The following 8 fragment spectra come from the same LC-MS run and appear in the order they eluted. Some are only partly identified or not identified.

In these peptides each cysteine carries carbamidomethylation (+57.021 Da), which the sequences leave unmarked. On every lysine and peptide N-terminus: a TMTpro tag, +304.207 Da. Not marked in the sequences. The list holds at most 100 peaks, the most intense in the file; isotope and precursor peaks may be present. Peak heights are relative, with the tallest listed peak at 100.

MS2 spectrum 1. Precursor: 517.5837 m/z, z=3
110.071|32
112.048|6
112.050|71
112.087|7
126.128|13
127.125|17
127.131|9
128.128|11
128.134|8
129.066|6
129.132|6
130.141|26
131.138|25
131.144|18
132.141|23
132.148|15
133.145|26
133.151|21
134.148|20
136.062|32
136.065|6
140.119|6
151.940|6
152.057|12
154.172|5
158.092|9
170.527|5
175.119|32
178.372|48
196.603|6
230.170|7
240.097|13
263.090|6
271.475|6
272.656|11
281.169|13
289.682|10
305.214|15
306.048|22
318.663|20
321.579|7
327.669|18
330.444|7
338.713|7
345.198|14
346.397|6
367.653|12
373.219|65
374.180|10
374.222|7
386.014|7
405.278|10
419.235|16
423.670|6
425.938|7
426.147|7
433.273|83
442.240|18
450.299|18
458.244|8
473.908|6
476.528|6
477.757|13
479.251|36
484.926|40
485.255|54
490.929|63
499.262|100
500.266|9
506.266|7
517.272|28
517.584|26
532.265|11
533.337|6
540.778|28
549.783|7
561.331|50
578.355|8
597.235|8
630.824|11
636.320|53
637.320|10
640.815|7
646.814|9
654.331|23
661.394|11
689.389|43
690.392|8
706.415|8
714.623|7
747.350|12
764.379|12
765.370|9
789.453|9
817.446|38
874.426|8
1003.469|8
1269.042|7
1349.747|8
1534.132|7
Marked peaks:
175.119 → y1+ +R
373.219 → y3+ +PT
597.235 → y5+ +GS[Phospho]
367.653 → y6++ +H
433.273 → b1+ +Q
561.331 → b2+ +Q
689.389 → b3+ +Q
817.446 → b4+ +Q
477.757 → b5++ +H
506.266 → b6++ +G
158.092 → y1-NH3+
442.240 → y4-H3PO4+
499.262 → y5-H3PO4+
636.320 → y6-H3PO4+
318.663 → y6-H3PO4++
764.379 → y7-H3PO4+
540.778 → b7-H3PO4++
405.278 → a1+
533.337 → a2+
661.394 → a3+
789.453 → a4+
484.926 → p-H3PO4+++
517.584 → p+++
110.071 → Imm-H
112.087 → Imm-R-NH3
305.214 → tag ion
126.128 → reporter ion
127.125 → reporter ion
127.131 → reporter ion
128.128 → reporter ion
128.134 → reporter ion
129.132 → reporter ion
130.141 → reporter ion
131.138 → reporter ion
131.144 → reporter ion
132.141 → reporter ion
132.148 → reporter ion
133.145 → reporter ion
133.151 → reporter ion
134.148 → reporter ion
374.222 → y3+ isotope
500.266 → y5-H3PO4+ isotope
637.320 → y6-H3PO4+ isotope
690.392 → b3+ isotope
Proposed peptides:
  QQQQHGS[Phospho]PTR | 99%
Modified residues: phosphorylation on S7
Elemental formula: C54[13C]7H101N20[15N]2O23P
Source protein: Protein FAM117B (Fam117b, Q3U3E2)
Residues the ladder does not order: P8-T9

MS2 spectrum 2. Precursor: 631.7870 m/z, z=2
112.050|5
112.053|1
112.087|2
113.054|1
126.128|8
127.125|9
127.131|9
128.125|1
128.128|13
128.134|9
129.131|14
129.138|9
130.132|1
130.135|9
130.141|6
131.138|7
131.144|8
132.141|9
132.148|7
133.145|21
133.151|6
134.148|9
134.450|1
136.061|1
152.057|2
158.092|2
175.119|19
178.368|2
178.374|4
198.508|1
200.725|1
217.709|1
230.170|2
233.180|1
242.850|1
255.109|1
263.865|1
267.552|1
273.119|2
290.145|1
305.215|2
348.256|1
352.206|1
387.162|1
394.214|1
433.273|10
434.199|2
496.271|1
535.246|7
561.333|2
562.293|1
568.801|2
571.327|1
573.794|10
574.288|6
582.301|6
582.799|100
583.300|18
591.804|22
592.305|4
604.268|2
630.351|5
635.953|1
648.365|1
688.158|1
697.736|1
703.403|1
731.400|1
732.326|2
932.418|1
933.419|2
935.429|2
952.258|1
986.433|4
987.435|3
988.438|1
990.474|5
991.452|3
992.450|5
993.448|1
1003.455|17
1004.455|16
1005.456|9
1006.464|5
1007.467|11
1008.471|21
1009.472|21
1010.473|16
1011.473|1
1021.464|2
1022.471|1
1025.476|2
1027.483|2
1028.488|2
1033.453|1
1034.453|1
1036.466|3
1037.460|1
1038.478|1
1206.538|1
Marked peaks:
175.119 → y1+ +R
290.145 → y2+ +D
434.199 → y4+ +GS
535.246 → y5+ +T
433.273 → b1+ +Q
561.333 → b2+ +Q
158.092 → y1-NH3+
273.119 → y2-NH3+
604.268 → y6-H3PO4+
732.326 → y7-H3PO4+
731.400 → b4-H3PO4+
990.474 → b7-H3PO4+
582.799 → p-H3PO4++
112.087 → Imm-R-NH3
305.215 → tag ion
126.128 → reporter ion
127.125 → reporter ion
127.131 → reporter ion
128.125 → reporter ion
128.128 → reporter ion
128.134 → reporter ion
129.131 → reporter ion
129.138 → reporter ion
130.132 → reporter ion
130.135 → reporter ion
130.141 → reporter ion
131.138 → reporter ion
131.144 → reporter ion
132.141 → reporter ion
132.148 → reporter ion
133.145 → reporter ion
133.151 → reporter ion
134.148 → reporter ion
583.300 → p-H3PO4++ isotope
Proposed peptides:
  QQS[Phospho]TGSDR | 80%
  QQST[Phospho]GSDR | 20%
Source protein: Unconventional myosin-Ie (Myo1e, E9Q634)

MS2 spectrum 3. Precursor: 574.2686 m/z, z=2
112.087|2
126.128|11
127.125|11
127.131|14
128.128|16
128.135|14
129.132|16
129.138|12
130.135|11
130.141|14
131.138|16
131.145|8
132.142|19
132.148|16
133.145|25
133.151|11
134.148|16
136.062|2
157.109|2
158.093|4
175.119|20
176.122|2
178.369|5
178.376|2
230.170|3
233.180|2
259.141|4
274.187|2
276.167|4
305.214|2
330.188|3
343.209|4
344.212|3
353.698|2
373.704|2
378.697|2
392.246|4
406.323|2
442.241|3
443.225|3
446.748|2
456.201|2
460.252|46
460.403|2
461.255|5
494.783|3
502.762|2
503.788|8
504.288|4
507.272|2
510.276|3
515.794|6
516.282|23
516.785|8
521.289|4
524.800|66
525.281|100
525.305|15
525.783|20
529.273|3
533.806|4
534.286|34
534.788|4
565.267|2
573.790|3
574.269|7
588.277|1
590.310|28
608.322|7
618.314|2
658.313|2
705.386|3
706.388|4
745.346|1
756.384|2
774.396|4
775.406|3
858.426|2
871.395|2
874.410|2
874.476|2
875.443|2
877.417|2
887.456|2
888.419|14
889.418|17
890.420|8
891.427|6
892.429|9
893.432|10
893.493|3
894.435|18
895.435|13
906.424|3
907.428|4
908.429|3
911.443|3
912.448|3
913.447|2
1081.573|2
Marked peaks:
175.119 → y1+ +R
276.167 → y2+ +T
460.252 → y4+ +PS
392.246 → b1+ +S
521.289 → b2+ +E
157.109 → y1-H2O+
158.093 → y1-NH3+
259.141 → y2-NH3+
442.241 → y4-H2O+
443.225 → y4-NH3+
529.273 → y5-H3PO4+
658.313 → y6-H3PO4+
590.310 → b3-H3PO4+
774.396 → b5-H3PO4+
875.443 → b6-H3PO4+
525.281 → p-H3PO4++
565.267 → p-H2O++
574.269 → p++
112.087 → Imm-R-NH3
305.214 → tag ion
126.128 → reporter ion
127.125 → reporter ion
127.131 → reporter ion
128.128 → reporter ion
128.135 → reporter ion
129.132 → reporter ion
129.138 → reporter ion
130.135 → reporter ion
130.141 → reporter ion
131.138 → reporter ion
131.145 → reporter ion
132.142 → reporter ion
132.148 → reporter ion
133.145 → reporter ion
133.151 → reporter ion
134.148 → reporter ion
176.122 → y1+ isotope
461.255 → y4+ isotope
525.783 → p-H3PO4++ isotope
Proposed peptides:
  SES[Phospho]PSTR | 98%
Modified residues: phosphorylation on S3
Elemental formula: C37[13C]7H76N11[15N]2O20P
Residues the ladder does not order: P4-S5

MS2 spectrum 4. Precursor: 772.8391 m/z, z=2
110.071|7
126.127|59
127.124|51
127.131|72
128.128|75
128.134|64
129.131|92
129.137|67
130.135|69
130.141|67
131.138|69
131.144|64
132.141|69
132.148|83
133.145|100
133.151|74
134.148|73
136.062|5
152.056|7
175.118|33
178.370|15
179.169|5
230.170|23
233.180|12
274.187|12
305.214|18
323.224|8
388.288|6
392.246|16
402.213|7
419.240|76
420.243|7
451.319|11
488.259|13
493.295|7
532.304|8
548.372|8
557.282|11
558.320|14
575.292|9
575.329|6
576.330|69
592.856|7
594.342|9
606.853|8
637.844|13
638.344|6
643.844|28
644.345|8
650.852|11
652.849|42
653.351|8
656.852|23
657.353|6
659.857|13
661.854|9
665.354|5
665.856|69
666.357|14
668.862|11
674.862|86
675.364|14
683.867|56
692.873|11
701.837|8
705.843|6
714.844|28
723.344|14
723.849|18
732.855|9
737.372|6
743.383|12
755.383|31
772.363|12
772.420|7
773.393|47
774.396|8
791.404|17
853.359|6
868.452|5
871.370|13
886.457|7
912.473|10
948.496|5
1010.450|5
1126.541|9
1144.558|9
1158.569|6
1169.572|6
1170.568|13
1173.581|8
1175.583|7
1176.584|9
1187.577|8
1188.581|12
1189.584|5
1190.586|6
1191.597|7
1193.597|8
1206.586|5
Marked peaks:
175.118 → y1+ +R
419.240 → y3+ +PF
871.370 → y7+
392.246 → b1+ +S
493.295 → b2+ +T
402.213 → y3-NH3+
488.259 → y4-H3PO4+
575.292 → y5-H3PO4+
853.359 → y7-H2O+
576.330 → b3-H3PO4+
723.849 → p-H3PO4++
305.214 → tag ion
126.127 → reporter ion
127.124 → reporter ion
127.131 → reporter ion
128.128 → reporter ion
128.134 → reporter ion
129.131 → reporter ion
129.137 → reporter ion
130.135 → reporter ion
130.141 → reporter ion
131.138 → reporter ion
131.144 → reporter ion
132.141 → reporter ion
132.148 → reporter ion
133.145 → reporter ion
133.151 → reporter ion
134.148 → reporter ion
420.243 → y3+ isotope
Proposed peptides:
  STT[Phospho]PTSS[Phospho]PFR | 90%
Modified residues: phosphorylation on T3 and phosphorylation on S7
Elemental formula: C54[13C]7H100N14[15N]2O26P2
Source protein: Protein PRRC2C (Prrc2c, Q3TLH4)
Residues the ladder does not order: P4-S7, P8-F9

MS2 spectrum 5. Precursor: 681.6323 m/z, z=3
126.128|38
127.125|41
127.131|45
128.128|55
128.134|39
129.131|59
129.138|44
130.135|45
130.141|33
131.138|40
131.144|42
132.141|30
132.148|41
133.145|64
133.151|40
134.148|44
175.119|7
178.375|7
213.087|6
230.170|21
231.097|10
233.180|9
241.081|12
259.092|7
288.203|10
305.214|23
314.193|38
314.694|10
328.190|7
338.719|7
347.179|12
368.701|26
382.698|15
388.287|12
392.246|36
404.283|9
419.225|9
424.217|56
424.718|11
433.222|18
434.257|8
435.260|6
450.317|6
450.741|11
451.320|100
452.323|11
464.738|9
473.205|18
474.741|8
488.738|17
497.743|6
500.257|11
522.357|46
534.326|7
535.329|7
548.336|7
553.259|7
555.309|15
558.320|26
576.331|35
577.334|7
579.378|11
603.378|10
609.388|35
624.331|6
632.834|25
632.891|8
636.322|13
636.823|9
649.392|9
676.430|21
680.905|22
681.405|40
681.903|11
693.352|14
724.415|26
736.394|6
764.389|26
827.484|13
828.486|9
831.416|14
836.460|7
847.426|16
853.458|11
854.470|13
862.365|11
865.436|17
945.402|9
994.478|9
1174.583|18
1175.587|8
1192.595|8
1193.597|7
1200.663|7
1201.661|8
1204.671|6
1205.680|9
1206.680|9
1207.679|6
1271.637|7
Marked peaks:
451.320 → y1+ +K
522.357 → y2+ +A
609.388 → y3+ +S
724.415 → y4+ +D
853.458 → y5+ +E
392.246 → b1+ +S
555.309 → b2+ +Y
624.331 → b3-H3PO4+
862.365 → b5-H3PO4+
305.214 → tag ion
126.128 → reporter ion
127.125 → reporter ion
127.131 → reporter ion
128.128 → reporter ion
128.134 → reporter ion
129.131 → reporter ion
129.138 → reporter ion
130.135 → reporter ion
130.141 → reporter ion
131.138 → reporter ion
131.144 → reporter ion
132.141 → reporter ion
132.148 → reporter ion
133.145 → reporter ion
133.151 → reporter ion
134.148 → reporter ion
452.323 → y1+ isotope
Proposed peptides:
  SYS[Phospho]S[Phospho]ATEEDSAK | 95%
Modified residues: phosphorylation on S3 and phosphorylation on S4
Elemental formula: C67[13C]14H131N15[15N]4O37P2
Source protein: Protein SREK1IP1 (Srek1ip1, Q4V9W2)
Residues the ladder does not order: S3-E7

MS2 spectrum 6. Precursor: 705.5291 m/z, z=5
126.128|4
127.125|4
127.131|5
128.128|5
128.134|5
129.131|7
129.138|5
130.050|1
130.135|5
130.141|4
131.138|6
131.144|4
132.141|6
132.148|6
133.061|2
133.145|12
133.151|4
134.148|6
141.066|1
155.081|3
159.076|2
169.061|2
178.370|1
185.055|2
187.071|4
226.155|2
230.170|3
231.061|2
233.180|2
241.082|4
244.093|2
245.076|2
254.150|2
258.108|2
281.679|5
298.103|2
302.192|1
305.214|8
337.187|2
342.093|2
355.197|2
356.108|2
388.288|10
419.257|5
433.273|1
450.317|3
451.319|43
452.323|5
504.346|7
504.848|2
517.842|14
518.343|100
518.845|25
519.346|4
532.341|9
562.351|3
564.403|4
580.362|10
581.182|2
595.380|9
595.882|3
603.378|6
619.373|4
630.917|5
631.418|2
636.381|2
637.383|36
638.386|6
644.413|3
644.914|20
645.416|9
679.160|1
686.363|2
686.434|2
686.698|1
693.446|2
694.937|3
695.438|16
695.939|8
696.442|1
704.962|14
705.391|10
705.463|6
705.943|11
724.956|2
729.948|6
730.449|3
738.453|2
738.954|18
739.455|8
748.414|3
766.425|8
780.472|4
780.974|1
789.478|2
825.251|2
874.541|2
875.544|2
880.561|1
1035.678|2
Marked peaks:
451.319 → y1+ +K
580.362 → y2+ +E
637.383 → y3+ +G
766.425 → y4+ +E
419.257 → b1+ +N
532.341 → b2+ +L
603.378 → b3+ +A
1035.678 → b4+ +K
518.343 → b4++
595.380 → b6++ +PG
644.914 → b7++ +V
695.438 → b8++ +T
738.954 → b9++ +S
789.478 → b10++ +T
562.351 → y2-H2O+
281.679 → y2-H2O++
619.373 → y3-H2O+
748.414 → y4-H2O+
686.434 → b8-H2O++
729.948 → b9-H2O++
780.472 → b10-H2O++
504.346 → a2+
155.081 → int. PG
159.076 → int. EG-CO
169.061 → int. EG-H2O
187.071 → int. EG
231.061 → int. DD
244.093 → int. DQ
245.076 → int. ED
254.150 → int. PGV
258.108 → int. QE
355.197 → int. PGVT
305.214 → tag ion
126.128 → reporter ion
127.125 → reporter ion
127.131 → reporter ion
128.128 → reporter ion
128.134 → reporter ion
129.131 → reporter ion
129.138 → reporter ion
130.135 → reporter ion
130.141 → reporter ion
131.138 → reporter ion
131.144 → reporter ion
132.141 → reporter ion
132.148 → reporter ion
133.145 → reporter ion
133.151 → reporter ion
134.148 → reporter ion
452.323 → y1+ isotope
518.845 → b4++ isotope
519.346 → b4++ 2nd isotope
595.882 → b6++ isotope
638.386 → y3+ isotope
645.416 → b7++ isotope
695.939 → b8++ isotope
696.442 → b8++ 2nd isotope
730.449 → b9-H2O++ isotope
739.455 → b9++ isotope
780.974 → b10-H2O++ isotope
Proposed peptides:
  NLAKPGVTSTS[Phospho]DS[Phospho]EDEDDQEGEK | 35%
  NLAKPGVTS[Phospho]TSDS[Phospho]EDEDDQEGEK | 30%
  NLAKPGVTST[Phospho]SDS[Phospho]EDEDDQEGEK | 15%
  NLAKPGVTS[Phospho]TS[Phospho]DSEDEDDQEGEK | 5%
Source protein: PC4 and SFRS1-interacting protein (Psip1, Q99JF8)

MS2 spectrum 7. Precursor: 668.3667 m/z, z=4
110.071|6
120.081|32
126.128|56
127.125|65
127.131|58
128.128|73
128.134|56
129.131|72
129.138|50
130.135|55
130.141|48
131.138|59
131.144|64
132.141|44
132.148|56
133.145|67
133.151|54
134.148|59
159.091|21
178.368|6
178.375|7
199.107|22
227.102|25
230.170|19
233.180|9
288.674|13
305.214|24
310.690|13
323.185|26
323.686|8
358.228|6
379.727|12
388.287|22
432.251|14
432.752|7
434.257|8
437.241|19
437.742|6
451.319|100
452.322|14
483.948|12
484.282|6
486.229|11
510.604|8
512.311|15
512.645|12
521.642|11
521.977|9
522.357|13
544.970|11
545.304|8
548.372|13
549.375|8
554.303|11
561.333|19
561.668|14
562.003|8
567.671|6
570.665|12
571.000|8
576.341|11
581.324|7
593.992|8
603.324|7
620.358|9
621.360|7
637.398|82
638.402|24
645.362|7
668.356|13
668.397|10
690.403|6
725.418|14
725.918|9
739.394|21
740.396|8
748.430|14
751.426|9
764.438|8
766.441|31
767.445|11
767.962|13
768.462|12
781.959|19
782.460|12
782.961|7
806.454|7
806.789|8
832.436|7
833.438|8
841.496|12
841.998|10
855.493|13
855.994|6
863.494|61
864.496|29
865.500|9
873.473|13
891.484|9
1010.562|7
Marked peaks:
451.319 → y1+ +K
637.398 → y2+ +W
766.441 → y3+ +E
863.494 → y4+ +P
432.251 → y4++
1010.562 → y5+ +F
576.341 → b2+ +RD
288.674 → b2++
486.229 → b5++ +S[Phospho]LD
554.303 → b9+++
603.324 → b10+++ +F
310.690 → y2-NH3++
748.430 → y3-H2O+
841.496 → y9-H2O++
645.362 → b3-H3PO4+
323.185 → b3-H3PO4++
379.727 → b4-H3PO4++
873.473 → b5-H3PO4+
437.241 → b5-H3PO4++
725.418 → b8-H3PO4++
781.959 → b9-H3PO4++
855.493 → b10-H3PO4++
199.107 → int. PE-CO
227.102 → int. PE
120.081 → Imm-F
159.091 → Imm-W
305.214 → tag ion
126.128 → reporter ion
127.125 → reporter ion
127.131 → reporter ion
128.128 → reporter ion
128.134 → reporter ion
129.131 → reporter ion
129.138 → reporter ion
130.135 → reporter ion
130.141 → reporter ion
131.138 → reporter ion
131.144 → reporter ion
132.141 → reporter ion
132.148 → reporter ion
133.145 → reporter ion
133.151 → reporter ion
134.148 → reporter ion
323.686 → b3-H3PO4++ isotope
432.752 → y4++ isotope
437.742 → b5-H3PO4++ isotope
452.322 → y1+ isotope
638.402 → y2+ isotope
725.918 → b8-H3PO4++ isotope
767.445 → y3+ isotope
782.460 → b9-H3PO4++ isotope
782.961 → b9-H3PO4++ 2nd isotope
841.998 → y9-H2O++ isotope
855.994 → b10-H3PO4++ isotope
864.496 → y4+ isotope
865.500 → y4+ 2nd isotope
Proposed peptides:
  RDS[Phospho]LDKSGLFPEWK | 99%
Modified residues: phosphorylation on S3
Elemental formula: C100[13C]21H192N23[15N]6O35P
Source protein: Synaptotagmin-like protein 4 (Sytl4, Q9R0Q1)
Residues the ladder does not order: R1-D2, S3-D5, K6-L9

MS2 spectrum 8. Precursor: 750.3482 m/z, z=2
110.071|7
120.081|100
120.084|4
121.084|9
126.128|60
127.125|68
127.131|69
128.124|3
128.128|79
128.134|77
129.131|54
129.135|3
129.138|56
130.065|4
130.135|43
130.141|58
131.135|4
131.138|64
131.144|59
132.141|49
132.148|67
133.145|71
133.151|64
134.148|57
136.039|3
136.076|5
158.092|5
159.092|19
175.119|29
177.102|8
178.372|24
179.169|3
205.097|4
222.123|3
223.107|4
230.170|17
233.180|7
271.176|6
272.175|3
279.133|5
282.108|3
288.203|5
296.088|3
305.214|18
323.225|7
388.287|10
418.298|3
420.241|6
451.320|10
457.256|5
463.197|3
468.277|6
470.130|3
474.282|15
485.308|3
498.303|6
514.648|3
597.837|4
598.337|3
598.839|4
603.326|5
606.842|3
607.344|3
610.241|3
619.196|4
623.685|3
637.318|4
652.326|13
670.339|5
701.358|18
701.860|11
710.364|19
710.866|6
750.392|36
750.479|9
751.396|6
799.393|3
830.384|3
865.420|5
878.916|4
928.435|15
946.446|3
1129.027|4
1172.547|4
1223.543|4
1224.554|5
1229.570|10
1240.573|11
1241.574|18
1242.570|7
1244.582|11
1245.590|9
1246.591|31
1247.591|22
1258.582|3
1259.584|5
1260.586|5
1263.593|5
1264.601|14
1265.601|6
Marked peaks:
175.119 → y1+ +R
288.203 → y2+ +L
474.282 → y3+ +W
603.326 → y4+ +E
865.420 → y6+ +DF
468.277 → b1+ +Y
158.092 → y1-NH3+
271.176 → y2-NH3+
457.256 → y3-NH3+
652.326 → b3-H3PO4+
799.393 → b4-H3PO4+
928.435 → b5-H3PO4+
701.358 → p-H3PO4++
463.197 → int. FEW
120.081 → Imm-F
136.076 → Imm-Y
159.092 → Imm-W
305.214 → tag ion
126.128 → reporter ion
127.125 → reporter ion
127.131 → reporter ion
128.124 → reporter ion
128.128 → reporter ion
128.134 → reporter ion
129.131 → reporter ion
129.135 → reporter ion
129.138 → reporter ion
130.135 → reporter ion
130.141 → reporter ion
131.135 → reporter ion
131.138 → reporter ion
131.144 → reporter ion
132.141 → reporter ion
132.148 → reporter ion
133.145 → reporter ion
133.151 → reporter ion
134.148 → reporter ion
121.084 → Imm-F isotope
701.860 → p-H3PO4++ isotope
Proposed peptides:
  YS[Phospho]DFEWLR | 99%
Modified residues: phosphorylation on S2
Elemental formula: C61[13C]7H96N13[15N]2O21P
Source protein: Sorting nexin-3 (Snx3, O70492)
Residues the ladder does not order: D3-F4

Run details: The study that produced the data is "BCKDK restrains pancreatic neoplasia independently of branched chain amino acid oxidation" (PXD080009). The sample analysed here came from Mus musculus. Conditions of this sample: material: pancreas tissue; extract: phosphopeptide enrichment (Fe-NTA). Digestion was done with trypsin. MS/MS on Orbitrap Fusion Lumos, fragmentation by HCD.